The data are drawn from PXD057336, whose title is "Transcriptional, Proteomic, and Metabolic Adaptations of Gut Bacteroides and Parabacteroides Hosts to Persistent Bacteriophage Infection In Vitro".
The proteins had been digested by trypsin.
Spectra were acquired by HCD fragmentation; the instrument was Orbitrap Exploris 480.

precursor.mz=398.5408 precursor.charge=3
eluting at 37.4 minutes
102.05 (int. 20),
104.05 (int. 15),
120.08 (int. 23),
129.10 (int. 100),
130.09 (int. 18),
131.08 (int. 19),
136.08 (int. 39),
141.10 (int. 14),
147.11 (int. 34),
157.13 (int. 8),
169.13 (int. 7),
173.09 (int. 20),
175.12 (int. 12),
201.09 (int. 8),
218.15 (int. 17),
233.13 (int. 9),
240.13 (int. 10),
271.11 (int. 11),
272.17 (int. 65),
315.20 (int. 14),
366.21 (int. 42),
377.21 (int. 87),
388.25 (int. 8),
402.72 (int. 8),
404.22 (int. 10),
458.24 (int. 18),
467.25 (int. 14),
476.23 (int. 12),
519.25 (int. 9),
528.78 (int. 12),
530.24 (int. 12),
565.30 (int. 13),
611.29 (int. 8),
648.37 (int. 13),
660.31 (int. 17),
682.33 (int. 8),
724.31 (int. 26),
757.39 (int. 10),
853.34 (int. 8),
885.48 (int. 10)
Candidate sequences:
- M(ox)IESLKEEAK 0.99
Molecular formula: C50H88N12O19S | Precursor error: -0.3 ppm | Intensity explained: 44% | Bond coverage: 5 of 9 | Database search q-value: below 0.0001 | Protein: Ribonuclease Y (rny, A0A139KXS6) | Protein positions: 177-186
Ion assignments:
imm(E)	102.05
imm(M)	104.05
y1-H2O	129.10
y1-NH3	130.09
y1	147.11
y2	218.15
a2	233.13
precursor-CH4SO^3	377.21
y7^2	402.72
y8-H2O^2	458.24
y8^2	467.25
y4	476.23